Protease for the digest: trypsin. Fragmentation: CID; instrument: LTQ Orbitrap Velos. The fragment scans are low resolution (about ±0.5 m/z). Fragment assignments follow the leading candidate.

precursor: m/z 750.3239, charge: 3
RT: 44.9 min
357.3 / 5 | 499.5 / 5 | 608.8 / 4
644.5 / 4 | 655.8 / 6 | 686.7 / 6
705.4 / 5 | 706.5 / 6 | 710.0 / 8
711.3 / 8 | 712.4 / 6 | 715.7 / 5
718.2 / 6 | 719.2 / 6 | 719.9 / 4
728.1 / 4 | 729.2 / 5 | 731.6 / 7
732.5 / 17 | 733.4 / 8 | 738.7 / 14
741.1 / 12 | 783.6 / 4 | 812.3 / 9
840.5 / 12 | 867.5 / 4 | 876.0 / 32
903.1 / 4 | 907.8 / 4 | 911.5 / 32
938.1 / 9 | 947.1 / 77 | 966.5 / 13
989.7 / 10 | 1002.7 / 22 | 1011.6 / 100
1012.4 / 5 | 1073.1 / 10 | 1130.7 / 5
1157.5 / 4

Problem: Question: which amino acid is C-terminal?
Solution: Arginine, R.

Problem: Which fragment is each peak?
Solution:
  1011.6 y17 2+
  947.1 y16 2+
  911.5 y15 2+
  876.0 y14 2+
  1002.7 y17-H2O 2+
  840.5 y13 2+
  741.1 b8
  989.7 b17 2+
  938.1 y16-H2O 2+
  812.3 y6
  711.3 y5
  357.3 b3
  783.6 y12 2+
  907.8 b16 2+

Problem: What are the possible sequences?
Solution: NLEAAANGEHDEWTEM[Oxidation]YPR (prob. 0.99)

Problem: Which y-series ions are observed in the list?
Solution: y5, y6, y12, y13, y14, y15, y16 and y17.